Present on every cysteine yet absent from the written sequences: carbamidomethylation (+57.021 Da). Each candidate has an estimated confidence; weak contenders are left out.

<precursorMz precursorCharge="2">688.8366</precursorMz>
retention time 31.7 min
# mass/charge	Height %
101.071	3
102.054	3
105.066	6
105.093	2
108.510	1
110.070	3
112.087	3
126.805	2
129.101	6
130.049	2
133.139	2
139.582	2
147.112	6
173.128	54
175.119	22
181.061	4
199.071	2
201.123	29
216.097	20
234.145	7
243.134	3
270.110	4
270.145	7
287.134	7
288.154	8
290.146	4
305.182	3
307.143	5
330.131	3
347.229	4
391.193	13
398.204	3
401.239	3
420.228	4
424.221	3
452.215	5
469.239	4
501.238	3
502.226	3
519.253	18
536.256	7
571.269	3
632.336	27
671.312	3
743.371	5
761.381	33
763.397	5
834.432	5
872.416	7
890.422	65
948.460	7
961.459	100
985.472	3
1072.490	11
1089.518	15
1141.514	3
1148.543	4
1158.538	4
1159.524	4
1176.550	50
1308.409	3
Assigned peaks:
- 175.119: y1
- 290.146: y2
- 391.193: y3
- 519.253: y4
- 632.336: y5
- 761.381: y6
- 890.422: y7
- 961.459: y8
- 1089.518: y9
- 1176.550: y10
- 201.123: b2
- 288.154: b3
- 501.238: y4-H2O
- 502.226: y4-NH3
- 743.371: y6-H2O
- 872.416: y7-H2O
- 1072.490: y9-NH3
- 536.256: y9-H2O++
- 1158.538: y10-H2O
- 1159.524: y10-NH3
- 270.145: b3-H2O
- 398.204: b4-H2O
- 469.239: b5-H2O
- 173.128: a2
- 216.097: internal SQ
- 243.134: internal EL
- 287.134: internal SQA
- 330.131: internal AEE
- 101.071: imm Q
- 102.054: imm E
- 112.087: imm R-NH3
Best hit: SLSQAEELQTDR 99%
Molecular formula: C55H93N17O24 | Calculated mass: 1375.6579 Da | Precursor error: +0.5 ppm | Intensity explained: 83% | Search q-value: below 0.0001 | Protein match: Cleavage and polyadenylation specificity factor subunit 2 (TGME49_219440, S8FZG0) | Position in protein: 1249-1260

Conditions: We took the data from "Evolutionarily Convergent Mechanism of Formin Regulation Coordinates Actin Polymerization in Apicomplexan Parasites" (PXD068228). Sample species: Toxoplasma gondii ME49. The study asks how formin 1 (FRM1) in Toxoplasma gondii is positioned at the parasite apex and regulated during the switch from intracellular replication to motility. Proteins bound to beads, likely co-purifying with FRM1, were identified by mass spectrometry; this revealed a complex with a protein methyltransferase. Recorded for this sample: strain: ME49; extract: in-gel tryptic digest. Peptides were produced with trypsin as the protease. MS instrument: Orbitrap Eclipse.